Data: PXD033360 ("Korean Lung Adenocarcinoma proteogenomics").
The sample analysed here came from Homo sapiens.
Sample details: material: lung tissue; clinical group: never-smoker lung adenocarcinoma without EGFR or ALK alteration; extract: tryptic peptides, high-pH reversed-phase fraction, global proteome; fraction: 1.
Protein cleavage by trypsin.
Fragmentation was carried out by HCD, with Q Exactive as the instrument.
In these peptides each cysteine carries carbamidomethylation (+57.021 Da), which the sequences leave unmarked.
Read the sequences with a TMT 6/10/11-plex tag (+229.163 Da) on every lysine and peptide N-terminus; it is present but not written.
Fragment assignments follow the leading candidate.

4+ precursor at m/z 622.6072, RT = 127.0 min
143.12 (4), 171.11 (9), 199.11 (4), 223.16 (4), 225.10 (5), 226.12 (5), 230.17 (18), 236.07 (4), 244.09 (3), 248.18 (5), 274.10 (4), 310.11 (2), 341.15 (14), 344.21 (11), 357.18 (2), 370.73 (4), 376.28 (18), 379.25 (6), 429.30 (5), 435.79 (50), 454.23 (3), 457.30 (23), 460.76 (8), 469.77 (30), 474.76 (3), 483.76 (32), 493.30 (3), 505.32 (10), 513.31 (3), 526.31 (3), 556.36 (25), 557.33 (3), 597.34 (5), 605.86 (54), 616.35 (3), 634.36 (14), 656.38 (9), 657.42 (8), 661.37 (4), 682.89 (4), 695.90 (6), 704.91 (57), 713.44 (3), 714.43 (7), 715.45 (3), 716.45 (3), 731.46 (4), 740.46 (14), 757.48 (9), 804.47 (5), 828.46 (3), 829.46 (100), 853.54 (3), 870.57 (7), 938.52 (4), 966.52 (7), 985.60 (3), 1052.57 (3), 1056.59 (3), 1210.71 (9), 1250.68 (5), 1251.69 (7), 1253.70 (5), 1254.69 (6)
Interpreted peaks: y1 +K 376.28; y4 +PQR 757.48; y4 2+ 379.25; y5 +L 870.57; y5 2+ 435.79; y6 +D 985.60; y6 2+ 493.30; y7 2+ +Q 557.33; y8 +P 1210.71; y8 2+ 605.86; y9 2+ +T 656.38; y10 2+ +P 704.91; b1 +N 344.21; b2 +L 457.30; b3 +V 556.36; b4 +T 657.42; b5 +G 714.43; b6 +D 829.46; b7 +H 966.52; b7 2+ 483.76; y4-NH3 740.46; y4-NH3 2+ 370.73; y5-NH3 853.54; y8-NH3 2+ 597.34; y10-H2O 2+ 695.90; b7-H2O 2+ 474.76; a2 429.30; a7 938.52; internal PT-CO 171.11; internal PT 199.11; internal PQ 226.12; internal QD 244.09; internal TGD 274.10; internal GDH 310.11; internal PQD 341.15; internal QDL 357.18; internal PQDL 454.23; tag ion 230.17
Proposed sequence: NLVTGDHIPTPQDLPQRK - near certain, 99%
Modified residues: only the fixed ones | Chemical formula: C104[13C]8H185N29[15N]2O32 | Calculated monoisotopic mass: 2486.4011 Da | Mass error: -0.6 ppm | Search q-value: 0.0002 | From protein: Alpha-endosulfine (ENSA, O43768) | Protein's organism: Homo sapiens | Order not shown by the fragments: P15-R17